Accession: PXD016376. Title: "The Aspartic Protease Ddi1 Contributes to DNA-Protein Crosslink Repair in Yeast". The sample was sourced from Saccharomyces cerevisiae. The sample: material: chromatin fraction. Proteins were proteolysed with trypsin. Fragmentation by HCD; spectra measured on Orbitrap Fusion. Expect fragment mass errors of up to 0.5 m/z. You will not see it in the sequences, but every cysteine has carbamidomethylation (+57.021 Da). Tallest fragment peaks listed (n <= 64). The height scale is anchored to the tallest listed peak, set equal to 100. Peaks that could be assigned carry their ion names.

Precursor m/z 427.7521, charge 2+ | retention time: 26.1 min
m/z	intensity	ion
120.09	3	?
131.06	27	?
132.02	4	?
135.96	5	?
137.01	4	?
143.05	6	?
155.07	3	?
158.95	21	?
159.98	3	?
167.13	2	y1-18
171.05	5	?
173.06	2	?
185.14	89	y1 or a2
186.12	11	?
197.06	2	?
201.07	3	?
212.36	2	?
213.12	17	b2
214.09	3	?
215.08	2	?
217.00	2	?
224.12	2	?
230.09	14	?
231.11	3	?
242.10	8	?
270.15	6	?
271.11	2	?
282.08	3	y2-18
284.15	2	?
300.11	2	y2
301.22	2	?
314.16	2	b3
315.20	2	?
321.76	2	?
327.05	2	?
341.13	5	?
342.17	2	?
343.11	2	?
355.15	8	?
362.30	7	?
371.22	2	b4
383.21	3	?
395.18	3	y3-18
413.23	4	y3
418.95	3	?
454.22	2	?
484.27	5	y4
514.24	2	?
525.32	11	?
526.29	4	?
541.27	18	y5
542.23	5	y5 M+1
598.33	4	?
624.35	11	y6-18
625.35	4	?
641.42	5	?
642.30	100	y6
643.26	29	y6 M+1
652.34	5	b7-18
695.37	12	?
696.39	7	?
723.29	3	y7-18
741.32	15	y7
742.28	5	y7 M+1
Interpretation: IVTGALDR[Label:13C(6)15N(4)]
Est. probability: 0.99
Monoisotopic mass: 853.4897 Da
Intensity explained: 58%
Cleavages seen: 6 of 7
Measured neutral mass: 853.490 Da
Stretches of unproven order: D7-R8